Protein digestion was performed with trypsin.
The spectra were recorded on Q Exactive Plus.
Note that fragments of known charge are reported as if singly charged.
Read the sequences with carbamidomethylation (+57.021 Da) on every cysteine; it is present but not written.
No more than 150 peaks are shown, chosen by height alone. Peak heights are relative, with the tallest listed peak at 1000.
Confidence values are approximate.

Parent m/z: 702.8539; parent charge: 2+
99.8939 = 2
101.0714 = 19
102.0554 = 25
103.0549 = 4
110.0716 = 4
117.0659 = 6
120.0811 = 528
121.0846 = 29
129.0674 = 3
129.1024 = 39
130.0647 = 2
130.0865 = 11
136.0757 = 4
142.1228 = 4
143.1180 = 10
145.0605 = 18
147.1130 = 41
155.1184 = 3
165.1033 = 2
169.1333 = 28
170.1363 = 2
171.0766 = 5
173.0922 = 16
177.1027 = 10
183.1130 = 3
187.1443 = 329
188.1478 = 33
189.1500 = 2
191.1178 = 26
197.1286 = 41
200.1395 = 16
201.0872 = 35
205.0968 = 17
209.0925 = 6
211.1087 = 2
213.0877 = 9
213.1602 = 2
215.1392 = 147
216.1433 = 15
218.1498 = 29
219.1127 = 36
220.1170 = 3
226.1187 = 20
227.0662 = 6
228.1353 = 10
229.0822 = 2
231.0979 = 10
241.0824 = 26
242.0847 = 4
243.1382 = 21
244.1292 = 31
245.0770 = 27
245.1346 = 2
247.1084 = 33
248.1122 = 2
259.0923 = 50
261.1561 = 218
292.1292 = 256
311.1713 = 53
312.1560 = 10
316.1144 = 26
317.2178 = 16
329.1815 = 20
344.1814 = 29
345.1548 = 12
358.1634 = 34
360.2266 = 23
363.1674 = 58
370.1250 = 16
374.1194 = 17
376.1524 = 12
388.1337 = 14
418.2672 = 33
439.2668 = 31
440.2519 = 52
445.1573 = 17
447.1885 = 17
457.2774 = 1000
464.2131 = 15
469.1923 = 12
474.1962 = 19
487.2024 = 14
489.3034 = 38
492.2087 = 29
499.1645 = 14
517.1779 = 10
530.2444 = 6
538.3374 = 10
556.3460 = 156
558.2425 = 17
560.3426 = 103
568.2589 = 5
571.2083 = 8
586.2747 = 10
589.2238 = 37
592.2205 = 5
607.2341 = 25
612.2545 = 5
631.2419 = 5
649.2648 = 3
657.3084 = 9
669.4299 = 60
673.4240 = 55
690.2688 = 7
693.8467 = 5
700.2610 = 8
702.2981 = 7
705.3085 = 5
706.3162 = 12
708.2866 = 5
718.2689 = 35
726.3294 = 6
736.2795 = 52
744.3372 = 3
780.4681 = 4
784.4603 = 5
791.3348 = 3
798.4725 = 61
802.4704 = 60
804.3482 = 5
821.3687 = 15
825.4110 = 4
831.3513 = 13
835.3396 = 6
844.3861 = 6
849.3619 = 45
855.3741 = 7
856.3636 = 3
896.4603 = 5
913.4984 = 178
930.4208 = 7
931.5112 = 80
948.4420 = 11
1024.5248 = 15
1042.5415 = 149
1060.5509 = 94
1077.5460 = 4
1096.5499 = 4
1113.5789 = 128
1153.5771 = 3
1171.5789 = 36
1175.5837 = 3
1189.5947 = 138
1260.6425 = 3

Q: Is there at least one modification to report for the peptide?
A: No modification to report.

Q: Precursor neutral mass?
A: 1403.693 Da [(m/z − 1.00728) × 2].

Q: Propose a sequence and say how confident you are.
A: SGFAEDEIVPVNK (99%)

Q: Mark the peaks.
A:
ion	m/z
imm(E)	102.0554
a2	117.0659
imm(F)	120.0811
imm(F)+i	121.0846
y1-H2O	129.1024
y1-NH3	130.0865
b2	145.0605
y1	147.1130
internal-VP-CO	169.1333
internal-VP-CO+i	170.1363
internal-AE-CO	173.0922
internal-GF-CO	177.1027
internal-FA-CO	191.1178
internal-VP	197.1286
internal-AE	201.0872
internal-GF	205.0968
internal-IV	213.1602
internal-FA	219.1127
internal-FA+i	220.1170
internal-ED-H2O	227.0662
y2-NH3	244.1292
internal-ED	245.0770
y2-NH3+i	245.1346
y2	261.1561
b3	292.1292
internal-PVN	311.1713
internal-AED	316.1144
b4-H2O	345.1548
internal-DEI	358.1634
y3	360.2266
b4	363.1674
internal-EDE	374.1194
y4-H2O	439.2668
y4-NH3	440.2519
internal-AEDE	445.1573
y4	457.2774
a5	464.2131
b5-H2O	474.1962
internal-EDEI	487.2024
b5	492.2087
y5	556.3460
b6-H2O	589.2238
b6	607.2341
y6	669.4299
precursor-H2O²⁺	693.8467
a7	708.2866
b7-H2O	718.2689
b7	736.2795
y7-H2O	780.4681
y7	798.4725
a8	821.3687
b8-H2O	831.3513
b8	849.3619
y8	913.4984
b9-H2O	930.4208
y9-H2O	1024.5248
y9	1042.5415
y10-NH3	1096.5499
y10	1113.5789
y11	1260.6425

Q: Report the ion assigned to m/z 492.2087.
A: The peak at m/z 492.2087 is b5: the first 5 residues (SGFAE), charge 1+.

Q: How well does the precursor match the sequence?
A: The expected m/z is 702.8539, making the error 0.0 ppm.

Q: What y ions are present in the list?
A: y1, y2, y3, y4, y5, y6, y7, y8, y9, y10 and y11.